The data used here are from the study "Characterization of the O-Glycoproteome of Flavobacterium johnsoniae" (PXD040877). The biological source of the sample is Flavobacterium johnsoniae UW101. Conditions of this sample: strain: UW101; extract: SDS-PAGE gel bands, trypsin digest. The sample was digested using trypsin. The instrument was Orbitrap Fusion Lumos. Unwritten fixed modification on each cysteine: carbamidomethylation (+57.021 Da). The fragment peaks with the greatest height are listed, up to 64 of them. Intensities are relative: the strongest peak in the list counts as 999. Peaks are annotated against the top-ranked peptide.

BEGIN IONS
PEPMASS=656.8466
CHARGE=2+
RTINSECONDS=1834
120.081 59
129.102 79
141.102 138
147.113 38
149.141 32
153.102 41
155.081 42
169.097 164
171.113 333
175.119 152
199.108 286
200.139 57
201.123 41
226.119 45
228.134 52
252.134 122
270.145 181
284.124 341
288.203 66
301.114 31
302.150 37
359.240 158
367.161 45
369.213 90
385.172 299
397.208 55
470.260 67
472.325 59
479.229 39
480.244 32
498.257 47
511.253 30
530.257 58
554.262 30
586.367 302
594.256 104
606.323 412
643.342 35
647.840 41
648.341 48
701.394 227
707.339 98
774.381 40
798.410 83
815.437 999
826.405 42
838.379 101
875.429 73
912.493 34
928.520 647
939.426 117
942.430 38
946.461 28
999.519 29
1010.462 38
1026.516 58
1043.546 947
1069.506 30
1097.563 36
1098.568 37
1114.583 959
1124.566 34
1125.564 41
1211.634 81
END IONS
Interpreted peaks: y1 = 175.119; y2 = 288.203; y3 = 359.240; y4 = 472.325; y5 = 586.367; y6 = 701.394; y7 = 815.437; y8 = 928.520; y9 = 1043.546; y10 = 1114.583; y11 = 1211.634; y11 2+ = 606.323; b2 = 199.108; b3 = 270.145; b4 = 385.172; b5 = 498.257; y7-NH3 = 798.410; y9-NH3 = 1026.516; y10-NH3 = 1097.563; b3-H2O = 252.134; b4-H2O = 367.161; b5-H2O = 480.244; a2 = 171.113; a5 = 470.260; p-H2O 2+ = 647.840; PA-CO internal = 141.102; PA internal = 169.097; IN-CO internal = 200.139; IN internal = 228.134; PAD internal = 284.124; PADI internal = 397.208; PADIN internal = 511.253; p-H2O 2+ M+1 = 648.341; y10-NH3 M+1 = 1098.568
Ranked matches:
* TPADINDNIALR: 99%
PTMs: none | Molecular formula: C55H93N17O20 | Error: +0.3 ppm | Share of listed intensity explained: 83% | Cleavages seen: 11 of 11 | Protein's organism: Flavobacterium johnsoniae | Precursor neutral mass: 1311.679 Da